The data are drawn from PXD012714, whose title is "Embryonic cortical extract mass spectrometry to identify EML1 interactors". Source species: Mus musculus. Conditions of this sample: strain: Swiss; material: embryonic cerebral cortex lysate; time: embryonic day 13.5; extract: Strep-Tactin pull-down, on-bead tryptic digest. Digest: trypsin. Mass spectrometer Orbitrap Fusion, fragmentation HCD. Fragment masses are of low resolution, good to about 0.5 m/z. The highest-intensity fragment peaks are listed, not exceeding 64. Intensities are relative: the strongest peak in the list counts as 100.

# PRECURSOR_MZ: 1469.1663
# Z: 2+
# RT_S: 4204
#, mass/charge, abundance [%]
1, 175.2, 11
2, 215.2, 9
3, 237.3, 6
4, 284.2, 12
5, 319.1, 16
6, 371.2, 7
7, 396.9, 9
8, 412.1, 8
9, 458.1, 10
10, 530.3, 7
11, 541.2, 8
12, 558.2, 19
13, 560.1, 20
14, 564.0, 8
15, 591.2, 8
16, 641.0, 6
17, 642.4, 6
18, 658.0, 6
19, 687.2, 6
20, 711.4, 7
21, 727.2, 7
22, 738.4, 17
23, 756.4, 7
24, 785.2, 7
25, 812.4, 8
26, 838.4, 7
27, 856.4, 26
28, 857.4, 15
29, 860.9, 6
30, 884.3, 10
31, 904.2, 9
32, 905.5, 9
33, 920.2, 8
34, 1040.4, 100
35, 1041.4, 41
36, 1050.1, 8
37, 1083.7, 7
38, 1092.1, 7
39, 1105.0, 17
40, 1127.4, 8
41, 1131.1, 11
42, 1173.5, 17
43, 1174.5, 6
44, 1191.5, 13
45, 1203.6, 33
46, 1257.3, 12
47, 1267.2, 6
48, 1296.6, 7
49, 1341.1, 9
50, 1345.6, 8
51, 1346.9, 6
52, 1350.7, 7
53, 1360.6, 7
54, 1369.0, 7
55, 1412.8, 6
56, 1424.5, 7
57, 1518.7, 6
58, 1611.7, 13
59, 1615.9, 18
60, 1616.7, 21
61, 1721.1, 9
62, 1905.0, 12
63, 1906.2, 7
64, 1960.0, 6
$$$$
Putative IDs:
1. TISIDENMEPSPTGDFYPSPNSPAAGSR - 90%
PTMs: none | Formula: C125H189N33O47S | Backbone bonds with an ion: 13 of 27 | Order not shown by the fragments: T1-I2, S3-D5, E6-M8, P10-S11, T13-D15, P18-S19, P20-S22, P23-A25, G26-S27
Marked peaks: y1 = 175.2 | y3 = 319.1 | y6 = 558.2 | y9 = 856.4 | y11 = 1040.4 | y12 = 1203.6 | y13 = 1350.7 | y16^2 = 812.4 | y17^2 = 860.9 | y19 = 1905.0 | b2 = 215.2 | b5 = 530.3 | b8 = 904.2 | y6-NH3 = 541.2 | y9-H2O = 838.4 | y22-H2O^2 = 1131.1 | b3-H2O = 284.2 | b7-NH3 = 756.4 | b12-H2O = 1296.6 | y9 iso1 = 857.4 | y11 iso1 = 1041.4